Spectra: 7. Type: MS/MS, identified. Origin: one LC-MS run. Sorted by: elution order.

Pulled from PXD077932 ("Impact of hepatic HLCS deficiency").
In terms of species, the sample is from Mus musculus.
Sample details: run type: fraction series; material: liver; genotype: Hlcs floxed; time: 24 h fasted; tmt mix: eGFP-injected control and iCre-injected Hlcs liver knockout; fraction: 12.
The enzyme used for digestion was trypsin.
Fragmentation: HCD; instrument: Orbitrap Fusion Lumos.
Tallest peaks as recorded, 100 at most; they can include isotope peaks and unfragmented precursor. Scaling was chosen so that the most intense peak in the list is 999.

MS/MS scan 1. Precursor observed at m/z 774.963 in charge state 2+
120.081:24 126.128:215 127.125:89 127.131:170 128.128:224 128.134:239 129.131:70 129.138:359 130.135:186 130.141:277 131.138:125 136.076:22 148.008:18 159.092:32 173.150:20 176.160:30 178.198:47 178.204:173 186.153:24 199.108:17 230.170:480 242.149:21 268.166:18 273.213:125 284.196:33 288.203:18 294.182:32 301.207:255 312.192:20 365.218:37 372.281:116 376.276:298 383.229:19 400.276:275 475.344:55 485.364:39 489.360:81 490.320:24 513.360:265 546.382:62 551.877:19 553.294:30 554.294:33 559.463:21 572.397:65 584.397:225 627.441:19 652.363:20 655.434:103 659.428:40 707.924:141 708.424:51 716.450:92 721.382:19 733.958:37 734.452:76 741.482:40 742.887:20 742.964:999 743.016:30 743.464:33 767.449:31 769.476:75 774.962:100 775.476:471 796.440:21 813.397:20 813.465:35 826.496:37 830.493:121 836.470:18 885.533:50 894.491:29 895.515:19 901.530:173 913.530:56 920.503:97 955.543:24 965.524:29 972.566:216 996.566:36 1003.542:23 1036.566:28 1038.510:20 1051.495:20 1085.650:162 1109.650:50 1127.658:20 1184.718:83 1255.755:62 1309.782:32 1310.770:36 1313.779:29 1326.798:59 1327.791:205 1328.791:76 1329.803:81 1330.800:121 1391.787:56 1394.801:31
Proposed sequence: (+229.16)-AVLAANGSM(+15.99)LK(+229.16)
ID confidence: very strong, 99%
Theoretical neutral mass: 1547.9111 Da | Share of listed intensity explained: 71% | Observed mass: 1547.911 Da | Order taken from the database: none
Matched peaks: 126.13 [tag reporter]; 127.13 [tag reporter]; 127.13 [tag reporter]; 128.13 [tag reporter]; 128.13 [tag reporter]; 129.13 [tag reporter]; 129.14 [tag reporter]; 130.14 [tag reporter]; 130.14 [tag reporter]; 131.14 [tag reporter]; 230.17 [cleaved tag]; 273.21 [a1+]; 284.20 [internal-VLA]; 301.21 [b1+]; 372.28 [a2+]; 376.28 [y1+]; 400.28 [b2+]; 485.36 [a3+]; 489.36 [y2+]; 513.36 [b3+]; 572.40 [y3-CH4SO+]; 584.40 [b4+]; 627.44 [a5+]; 655.43 [b5+]; 659.43 [y4-CH4SO+]; 716.45 [y5-CH4SO+]; 741.48 [a6+]; 742.96 [precursor-CH4SO++]; 743.46 [precursor-CH4SO++ M+1]; 769.48 [b6+]; 774.96 [precursor++]; 826.50 [b7+]; 830.49 [y6-CH4SO+]; 885.53 [a8+]; 894.49 [y6+]; 895.52 [b8-H2O+]; 901.53 [y7-CH4SO+]; 913.53 [b8+]; 965.52 [y7+]; 972.57 [y8-CH4SO+]; 996.57 [b9-CH4SO+]; 1036.57 [y8+]; 1085.65 [y9-CH4SO+]; 1109.65 [b10-CH4SO+]; 1184.72 [y10-CH4SO+]

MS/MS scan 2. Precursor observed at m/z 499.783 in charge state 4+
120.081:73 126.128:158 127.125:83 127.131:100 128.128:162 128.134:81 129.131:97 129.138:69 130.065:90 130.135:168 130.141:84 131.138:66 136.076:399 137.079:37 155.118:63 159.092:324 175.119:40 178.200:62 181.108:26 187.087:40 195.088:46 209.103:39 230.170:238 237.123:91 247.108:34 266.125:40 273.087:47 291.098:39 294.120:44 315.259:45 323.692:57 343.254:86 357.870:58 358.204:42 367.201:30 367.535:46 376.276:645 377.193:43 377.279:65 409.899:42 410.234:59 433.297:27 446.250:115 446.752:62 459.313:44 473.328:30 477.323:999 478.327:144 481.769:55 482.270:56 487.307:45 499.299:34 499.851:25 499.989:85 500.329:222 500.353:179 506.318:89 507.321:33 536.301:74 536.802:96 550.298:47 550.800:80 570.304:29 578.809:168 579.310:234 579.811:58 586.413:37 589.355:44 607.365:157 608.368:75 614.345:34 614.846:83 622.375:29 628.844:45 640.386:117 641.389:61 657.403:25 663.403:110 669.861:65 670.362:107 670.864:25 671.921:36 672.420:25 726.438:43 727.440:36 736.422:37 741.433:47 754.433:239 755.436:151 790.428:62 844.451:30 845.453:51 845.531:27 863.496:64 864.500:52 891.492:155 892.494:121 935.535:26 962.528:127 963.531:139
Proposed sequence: (+229.16)-IYTFHAHGVTYTK(+229.16)
ID confidence: very strong, 99%
Theoretical neutral mass: 1995.0984 Da | Share of listed intensity explained: 70% | Protein: Ceruloplasmin (Cp, Q61147) | Observed mass: 1995.103 Da | Order taken from the database: none
Matched peaks: 120.08 [imm F]; 126.13 [tag reporter]; 127.13 [tag reporter]; 127.13 [tag reporter]; 128.13 [tag reporter]; 128.13 [tag reporter]; 129.13 [tag reporter]; 129.14 [tag reporter]; 130.14 [tag reporter]; 130.14 [tag reporter]; 131.14 [tag reporter]; 136.08 [imm Y]; 137.08 [imm Y M+1]; 181.11 [internal-HA-CO]; 195.09 [internal-HG]; 209.10 [internal-HA]; 230.17 [cleaved tag]; 266.13 [internal-AHG]; 315.26 [a1+]; 343.25 [b1+]; 367.20 [b7+++]; 376.28 [y1+]; 377.28 [y1+ M+1]; 446.25 [b5++]; 446.75 [b5++ M+1]; 459.31 [y2-H2O+]; 477.32 [y2+]; 478.33 [y2+ M+1]; 481.77 [b6++]; 482.27 [b6++ M+1]; 506.32 [b2+]; 507.32 [b2+ M+1]; 550.30 [b7++]; 578.81 [b8++]; 579.31 [b8++ M+1]; 579.81 [b8++ M+2]; 589.36 [b3-H2O+]; 607.37 [b3+]; 608.37 [b3+ M+1]; 622.38 [y3-H2O+]; 640.39 [y3+]; 641.39 [y3+ M+1]; 669.86 [b10-H2O++]; 726.44 [a4+]; 727.44 [a4+ M+1]; 736.42 [b4-H2O+]; 741.43 [y4+]; 754.43 [b4+]; 755.44 [b4+ M+1]; 863.50 [a5+]; 864.50 [a5+ M+1]; 891.49 [b5+]; 892.49 [b5+ M+1]; 962.53 [b6+]; 963.53 [b6+ M+1]

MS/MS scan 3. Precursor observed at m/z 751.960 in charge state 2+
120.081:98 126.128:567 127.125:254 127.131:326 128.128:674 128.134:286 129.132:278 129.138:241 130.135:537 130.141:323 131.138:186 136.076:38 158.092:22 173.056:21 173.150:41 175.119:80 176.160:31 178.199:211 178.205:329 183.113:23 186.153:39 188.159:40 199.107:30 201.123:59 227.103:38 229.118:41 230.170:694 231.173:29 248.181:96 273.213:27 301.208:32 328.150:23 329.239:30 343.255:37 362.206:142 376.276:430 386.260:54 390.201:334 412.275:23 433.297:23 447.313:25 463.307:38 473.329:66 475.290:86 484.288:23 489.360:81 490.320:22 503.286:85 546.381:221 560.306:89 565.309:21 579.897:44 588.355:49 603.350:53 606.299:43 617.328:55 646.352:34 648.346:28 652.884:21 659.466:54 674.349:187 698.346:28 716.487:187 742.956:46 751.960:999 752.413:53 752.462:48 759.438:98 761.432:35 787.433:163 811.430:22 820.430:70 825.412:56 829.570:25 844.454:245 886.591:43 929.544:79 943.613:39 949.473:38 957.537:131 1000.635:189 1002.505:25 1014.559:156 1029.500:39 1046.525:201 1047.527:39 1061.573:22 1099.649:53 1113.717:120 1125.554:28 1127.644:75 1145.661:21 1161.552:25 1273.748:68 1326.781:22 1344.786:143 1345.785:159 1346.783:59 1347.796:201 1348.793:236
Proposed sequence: (+229.16)-C(+57.02)IGGGIGIGIK(+229.16)
ID confidence: very strong, 99%
Theoretical neutral mass: 1501.9056 Da | Share of listed intensity explained: 72% | Protein: Complement component C8 alpha chain (C8a, Q8K182) | Observed mass: 1501.905 Da | Order taken from the database: none
Matched peaks: 126.13 [tag reporter]; 127.13 [tag reporter]; 127.13 [tag reporter]; 128.13 [tag reporter]; 128.13 [tag reporter]; 129.13 [tag reporter]; 129.14 [tag reporter]; 130.14 [tag reporter]; 130.14 [tag reporter]; 131.14 [tag reporter]; 230.17 [cleaved tag]; 231.17 [cleaved tag M+1]; 362.21 [a1+]; 376.28 [y1+]; 390.20 [b1+]; 475.29 [a2+]; 489.36 [y2+]; 503.29 [b2+]; 546.38 [y3+]; 560.31 [b3+]; 617.33 [b4+]; 646.35 [a5+]; 659.47 [y4+]; 674.35 [b5+]; 716.49 [y5+]; 742.96 [precursor-H2O++]; 751.96 [precursor++]; 752.46 [precursor++ M+1]; 759.44 [a6+]; 787.43 [b6+]; 829.57 [y6+]; 844.45 [b7+]; 886.59 [y7+]; 929.54 [a8+]; 943.61 [y8+]; 957.54 [b8+]; 1000.64 [y9+]; 1014.56 [b9+]; 1099.65 [a10+]; 1113.72 [y10+]; 1127.64 [b10+]

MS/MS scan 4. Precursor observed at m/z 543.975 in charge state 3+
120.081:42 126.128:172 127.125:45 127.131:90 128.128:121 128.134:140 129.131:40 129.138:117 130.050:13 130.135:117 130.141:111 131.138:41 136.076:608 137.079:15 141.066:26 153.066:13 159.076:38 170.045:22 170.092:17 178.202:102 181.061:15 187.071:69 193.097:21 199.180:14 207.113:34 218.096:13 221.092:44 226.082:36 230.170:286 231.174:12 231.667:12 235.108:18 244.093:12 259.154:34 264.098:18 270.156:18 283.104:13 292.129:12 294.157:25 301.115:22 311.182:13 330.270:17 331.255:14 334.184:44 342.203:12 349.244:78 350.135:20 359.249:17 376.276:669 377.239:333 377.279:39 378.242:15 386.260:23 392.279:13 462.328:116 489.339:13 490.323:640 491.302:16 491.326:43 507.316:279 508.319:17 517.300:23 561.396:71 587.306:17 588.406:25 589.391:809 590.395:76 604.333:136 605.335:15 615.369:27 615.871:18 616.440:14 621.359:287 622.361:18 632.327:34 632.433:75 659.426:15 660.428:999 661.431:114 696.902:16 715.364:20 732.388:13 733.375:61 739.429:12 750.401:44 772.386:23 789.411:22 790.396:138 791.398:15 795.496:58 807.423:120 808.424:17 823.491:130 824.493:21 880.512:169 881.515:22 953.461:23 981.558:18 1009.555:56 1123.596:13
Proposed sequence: (+229.16)-FIVAYGENMK(+229.16)
ID confidence: very strong, 99%
Theoretical neutral mass: 1628.9002 Da | Share of listed intensity explained: 92% | Protein: Thiol S-methyltransferase TMT1B (Tmt1b, Q9DD20) | Observed mass: 1628.903 Da | Order taken from the database: none
Matched peaks: 120.08 [imm F]; 126.13 [tag reporter]; 127.13 [tag reporter]; 127.13 [tag reporter]; 128.13 [tag reporter]; 128.13 [tag reporter]; 129.13 [tag reporter]; 129.14 [tag reporter]; 130.14 [tag reporter]; 130.14 [tag reporter]; 131.14 [tag reporter]; 136.08 [imm Y]; 137.08 [imm Y M+1]; 159.08 [internal-GE-CO]; 187.07 [internal-GE]; 193.10 [internal-YG-CO]; 207.11 [internal-AY-CO]; 221.09 [internal-YG]; 226.08 [internal-EN-H2O]; 230.17 [cleaved tag]; 231.17 [cleaved tag M+1]; 235.11 [internal-AY]; 244.09 [internal-EN]; 283.10 [internal-GEN-H2O]; 292.13 [internal-AYG]; 301.12 [internal-GEN]; 311.18 [y3++]; 349.24 [a1+]; 350.14 [internal-YGE]; 359.25 [y1-NH3+]; 376.28 [y1+]; 377.24 [b1+]; 377.28 [y1+ M+1]; 378.24 [b1+ M+1]; 462.33 [a2+]; 490.32 [b2+]; 491.33 [b2+ M+1]; 507.32 [y2+]; 508.32 [y2+ M+1]; 561.40 [a3+]; 589.39 [b3+]; 590.40 [b3+ M+1]; 604.33 [y3-NH3+]; 605.34 [y3-NH3+ M+1]; 621.36 [y3+]; 622.36 [y3+ M+1]; 632.43 [a4+]; 660.43 [b4+]; 661.43 [b4+ M+1]; 732.39 [y4-H2O+]; 733.38 [y4-NH3+]; 750.40 [y4+]; 789.41 [y5-H2O+]; 790.40 [y5-NH3+]; 791.40 [y5-NH3+ M+1]; 795.50 [a5+]; 807.42 [y5+]; 808.42 [y5+ M+1]; 823.49 [b5+]; 824.49 [b5+ M+1]; 880.51 [b6+]; 881.52 [b6+ M+1]; 953.46 [y6-NH3+]; 981.56 [a7+]; 1009.56 [b7+]; 1123.60 [b8+]

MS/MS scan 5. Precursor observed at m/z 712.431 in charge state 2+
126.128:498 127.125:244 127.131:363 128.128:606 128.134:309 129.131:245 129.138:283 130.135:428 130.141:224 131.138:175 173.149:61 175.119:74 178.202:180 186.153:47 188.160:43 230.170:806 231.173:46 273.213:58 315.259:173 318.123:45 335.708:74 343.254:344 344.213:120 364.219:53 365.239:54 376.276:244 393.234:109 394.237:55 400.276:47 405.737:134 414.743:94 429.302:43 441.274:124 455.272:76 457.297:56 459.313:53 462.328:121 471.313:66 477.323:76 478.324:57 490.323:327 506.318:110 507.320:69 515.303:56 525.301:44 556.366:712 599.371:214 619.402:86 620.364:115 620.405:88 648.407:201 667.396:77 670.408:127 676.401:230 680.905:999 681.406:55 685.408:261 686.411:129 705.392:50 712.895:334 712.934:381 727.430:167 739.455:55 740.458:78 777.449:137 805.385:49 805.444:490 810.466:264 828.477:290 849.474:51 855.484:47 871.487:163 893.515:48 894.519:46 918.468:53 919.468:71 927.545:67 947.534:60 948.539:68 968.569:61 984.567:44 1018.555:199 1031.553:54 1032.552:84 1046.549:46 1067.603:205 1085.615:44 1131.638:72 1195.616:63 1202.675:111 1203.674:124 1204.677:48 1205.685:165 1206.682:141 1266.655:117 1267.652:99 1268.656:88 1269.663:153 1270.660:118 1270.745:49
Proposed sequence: (+229.16)-NILDYVTK(+229.16)
ID confidence: strong, 90%
Theoretical neutral mass: 1422.8488 Da | Share of listed intensity explained: 35% | Protein: Protein mono-ADP-ribosyltransferase PARP9 (Parp9, Q8CAS9) | Observed mass: 1422.847 Da | Order taken from the database: L3-D4, Y5-V6
Matched peaks: 126.13 [tag reporter]; 127.13 [tag reporter]; 127.13 [tag reporter]; 128.13 [tag reporter]; 128.13 [tag reporter]; 129.13 [tag reporter]; 129.14 [tag reporter]; 130.14 [tag reporter]; 130.14 [tag reporter]; 131.14 [tag reporter]; 230.17 [cleaved tag]; 231.17 [cleaved tag M+1]; 344.21 [b1+]; 376.28 [y1+]; 429.30 [a2+]; 457.30 [b2+]; 459.31 [y2-H2O+]; 477.32 [y2+]; 667.40 [b4-H2O+]; 685.41 [b4+]; 686.41 [b4+ M+1]; 739.46 [y4+]; 947.53 [b6+]; 948.54 [b6+ M+1]; 1031.55 [b7-NH3+]

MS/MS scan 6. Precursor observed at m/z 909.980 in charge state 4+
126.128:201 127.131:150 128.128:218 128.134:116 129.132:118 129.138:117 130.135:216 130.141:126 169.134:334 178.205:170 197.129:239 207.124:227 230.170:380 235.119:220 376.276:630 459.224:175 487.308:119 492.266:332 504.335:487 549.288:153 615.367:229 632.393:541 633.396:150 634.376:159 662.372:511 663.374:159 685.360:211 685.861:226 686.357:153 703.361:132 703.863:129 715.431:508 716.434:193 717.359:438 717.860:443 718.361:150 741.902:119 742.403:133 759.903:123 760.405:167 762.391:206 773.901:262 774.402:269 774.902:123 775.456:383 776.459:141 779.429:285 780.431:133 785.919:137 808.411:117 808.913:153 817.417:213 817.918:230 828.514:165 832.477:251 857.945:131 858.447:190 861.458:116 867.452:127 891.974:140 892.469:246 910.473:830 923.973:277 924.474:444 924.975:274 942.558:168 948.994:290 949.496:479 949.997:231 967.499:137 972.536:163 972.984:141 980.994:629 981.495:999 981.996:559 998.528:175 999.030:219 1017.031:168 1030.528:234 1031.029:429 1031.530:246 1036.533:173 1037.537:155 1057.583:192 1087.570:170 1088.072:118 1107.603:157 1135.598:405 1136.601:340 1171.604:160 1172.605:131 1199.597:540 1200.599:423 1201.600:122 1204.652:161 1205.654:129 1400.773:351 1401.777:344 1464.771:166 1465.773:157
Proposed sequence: (+229.16)-FDGILGM(+15.99)GYPHISVNNVLPVFDNLM(+15.99)QQK(+229.16)
ID confidence: very strong, 99%
Theoretical neutral mass: 3635.8886 Da | Share of listed intensity explained: 77% | Observed mass: 3635.891 Da | Order taken from the database: M7-G8, P10-H11, V14-N15, V20-L24
Matched peaks: 126.13 [tag reporter]; 127.13 [tag reporter]; 128.13 [tag reporter]; 128.13 [tag reporter]; 129.13 [tag reporter]; 129.14 [tag reporter]; 130.14 [tag reporter]; 130.14 [tag reporter]; 169.13 [internal-PV-CO]; 197.13 [internal-PV]; 207.12 [internal-PH-CO]; 230.17 [cleaved tag]; 235.12 [internal-PH]; 376.28 [y1+]; 459.22 [internal-PVFD]; 487.31 [y2-NH3+]; 492.27 [b2+]; 504.34 [y2+]; 549.29 [b3+]; 615.37 [y3-NH3+]; 632.39 [y3+]; 633.40 [y3+ M+1]; 634.38 [a4+]; 662.37 [b4+]; 663.37 [b4+ M+1]; 715.43 [y4-CH4SO+]; 716.43 [y4-CH4SO+ M+1]; 717.36 [b11++]; 717.86 [b11++ M+1]; 718.36 [b11++ M+2]; 773.90 [b12++]; 774.40 [b12++ M+1]; 774.90 [b12++ M+2]; 775.46 [b5+]; 776.46 [b5+ M+1]; 779.43 [y4+]; 780.43 [y4+ M+1]; 808.41 [b13-H2O++]; 808.91 [b13-H2O++ M+1]; 817.42 [b13++]; 817.92 [b13++ M+1]; 828.51 [y5-CH4SO+]; 832.48 [b6+]; 857.95 [b14-H2O++]; 858.45 [b14-H2O++ M+1]; 923.97 [b15++]; 924.47 [b15++ M+1]; 924.98 [b15++ M+2]; 942.56 [y6-CH4SO+]; 972.54 [b8-CH4SO+]; 980.99 [b16++]; 981.50 [b16++ M+1]; 982.00 [b16++ M+2]; 1030.53 [b17++]; 1031.03 [b17++ M+1]; 1031.53 [b17++ M+2]; 1036.53 [b8+]; 1037.54 [b8+ M+1]; 1057.58 [y7-CH4SO+]; 1087.57 [y27+++]; 1135.60 [b19++]; 1171.60 [a9+]; 1172.61 [a9+ M+1]; 1199.60 [b9+]; 1200.60 [b9+ M+1]; 1201.60 [b9+ M+2]; 1204.65 [y8-CH4SO+]; 1205.65 [y8-CH4SO+ M+1]; 1400.77 [y10-CH4SO+]; 1401.78 [y10-CH4SO+ M+1]; 1464.77 [y10+]; 1465.77 [y10+ M+1]

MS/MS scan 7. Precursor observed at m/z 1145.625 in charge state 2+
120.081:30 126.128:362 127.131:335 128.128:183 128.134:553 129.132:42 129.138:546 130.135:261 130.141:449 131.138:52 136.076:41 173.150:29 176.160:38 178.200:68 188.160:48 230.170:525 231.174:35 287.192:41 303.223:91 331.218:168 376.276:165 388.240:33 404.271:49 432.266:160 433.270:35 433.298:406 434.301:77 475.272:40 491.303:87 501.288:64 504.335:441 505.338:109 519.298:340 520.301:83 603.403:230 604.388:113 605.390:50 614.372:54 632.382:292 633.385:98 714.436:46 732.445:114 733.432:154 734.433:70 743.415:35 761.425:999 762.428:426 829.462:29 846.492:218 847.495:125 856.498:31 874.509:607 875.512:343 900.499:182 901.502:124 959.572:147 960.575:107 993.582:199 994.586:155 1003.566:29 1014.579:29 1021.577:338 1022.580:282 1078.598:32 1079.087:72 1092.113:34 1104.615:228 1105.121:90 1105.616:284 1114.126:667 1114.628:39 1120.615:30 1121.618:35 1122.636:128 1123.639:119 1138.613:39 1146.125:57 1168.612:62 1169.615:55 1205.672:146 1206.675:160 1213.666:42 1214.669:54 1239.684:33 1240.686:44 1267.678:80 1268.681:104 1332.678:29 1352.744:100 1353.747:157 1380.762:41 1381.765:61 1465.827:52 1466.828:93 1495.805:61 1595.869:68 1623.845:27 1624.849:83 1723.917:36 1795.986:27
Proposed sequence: (+229.16)-TTSLELFM(+15.99)YLNEVAGK(+229.16)
ID confidence: very strong, 99%
Theoretical neutral mass: 2289.2332 Da | Share of listed intensity explained: 85% | Protein: Argininosuccinate synthase (Ass1, P16460) | Observed mass: 2289.235 Da | Order taken from the database: none
Matched peaks: 120.08 [imm F]; 126.13 [tag reporter]; 127.13 [tag reporter]; 128.13 [tag reporter]; 128.13 [tag reporter]; 129.13 [tag reporter]; 129.14 [tag reporter]; 130.14 [tag reporter]; 130.14 [tag reporter]; 131.14 [tag reporter]; 136.08 [imm Y]; 230.17 [cleaved tag]; 231.17 [cleaved tag M+1]; 303.22 [a1+]; 331.22 [b1+]; 376.28 [y1+]; 404.27 [a2+]; 432.27 [b2+]; 433.27 [b2+ M+1]; 433.30 [y2+]; 434.30 [y2+ M+1]; 491.30 [a3+]; 501.29 [b3-H2O+]; 504.34 [y3+]; 505.34 [y3+ M+1]; 519.30 [b3+]; 520.30 [b3+ M+1]; 603.40 [y4+]; 604.39 [a4+]; 605.39 [a4+ M+1]; 614.37 [b4-H2O+]; 632.38 [b4+]; 633.39 [b4+ M+1]; 714.44 [y5-H2O+]; 732.45 [y5+]; 733.43 [a5+]; 734.43 [a5+ M+1]; 743.42 [b5-H2O+]; 761.43 [b5+]; 762.43 [b5+ M+1]; 829.46 [y6-NH3+]; 846.49 [y6+]; 847.50 [y6+ M+1]; 856.50 [b6-H2O+]; 874.51 [b6+]; 875.51 [b6+ M+1]; 959.57 [y7+]; 960.58 [y7+ M+1]; 993.58 [a7+]; 994.59 [a7+ M+1]; 1003.57 [b7-H2O+]; 1021.58 [b7+]; 1022.58 [b7+ M+1]; 1104.62 [b8-CH4SO+]; 1105.62 [y8-NH3+]; 1122.64 [y8+]; 1123.64 [y8+ M+1]; 1168.61 [b8+]; 1169.62 [b8+ M+1]; 1205.67 [y9-CH4SO+]; 1206.68 [y9-CH4SO+ M+1]; 1267.68 [b9-CH4SO+]; 1268.68 [b9-CH4SO+ M+1]; 1352.74 [y10-CH4SO+]; 1353.75 [y10-CH4SO+ M+1]; 1380.76 [b10-CH4SO+]; 1381.77 [b10-CH4SO+ M+1]; 1465.83 [y11-CH4SO+]; 1623.85 [b12-CH4SO+]